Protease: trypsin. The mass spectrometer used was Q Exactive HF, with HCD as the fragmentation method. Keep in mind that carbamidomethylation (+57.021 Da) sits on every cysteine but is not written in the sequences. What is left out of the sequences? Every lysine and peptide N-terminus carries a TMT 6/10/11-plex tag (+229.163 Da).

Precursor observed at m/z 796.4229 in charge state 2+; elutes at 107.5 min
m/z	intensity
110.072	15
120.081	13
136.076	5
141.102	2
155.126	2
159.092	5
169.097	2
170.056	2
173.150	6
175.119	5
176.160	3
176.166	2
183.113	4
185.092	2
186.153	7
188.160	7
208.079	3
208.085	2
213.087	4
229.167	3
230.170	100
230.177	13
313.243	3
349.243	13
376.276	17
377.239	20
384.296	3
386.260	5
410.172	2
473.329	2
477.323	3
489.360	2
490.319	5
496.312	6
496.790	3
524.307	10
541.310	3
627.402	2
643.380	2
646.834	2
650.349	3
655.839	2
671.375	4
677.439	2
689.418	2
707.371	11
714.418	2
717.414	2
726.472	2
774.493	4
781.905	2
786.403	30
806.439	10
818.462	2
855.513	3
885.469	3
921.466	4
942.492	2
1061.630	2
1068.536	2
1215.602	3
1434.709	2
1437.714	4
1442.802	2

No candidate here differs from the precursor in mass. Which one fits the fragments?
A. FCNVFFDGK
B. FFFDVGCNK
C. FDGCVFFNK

Answer B: FFFDVGCNK.

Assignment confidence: 99%
Ion assignments:
120.08 imm F
230.17 tag ion
349.24 a_1
376.28 y_1
377.24 b_1
410.17 internal FFD
490.32 y_2
496.31 a_2
524.31 b_2
643.38 a_3
650.35 y_3
671.38 b_3
707.37 y_4
786.40 b_4
806.44 y_5
885.47 b_5
921.47 y_6
942.49 b_6
1068.54 y_7
1215.60 y_8